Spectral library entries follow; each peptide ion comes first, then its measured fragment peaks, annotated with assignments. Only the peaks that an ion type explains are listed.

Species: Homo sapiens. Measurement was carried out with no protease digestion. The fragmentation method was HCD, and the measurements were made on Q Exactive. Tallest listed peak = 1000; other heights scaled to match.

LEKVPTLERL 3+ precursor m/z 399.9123
'84.081': 160 imm. K-NH3
'86.097': 1000 imm. L/I
'132.102': 101 y1
'215.139': 140 a2
'357.213': 214 EKV internal
'364.719': 110 y6++
'417.245': 231 y3
'470.298': 111 b4
'530.330': 281 y4
'631.378': 117 y5
'710.418': 173 y6-H2O
'728.430': 490 y6
How sure: 99%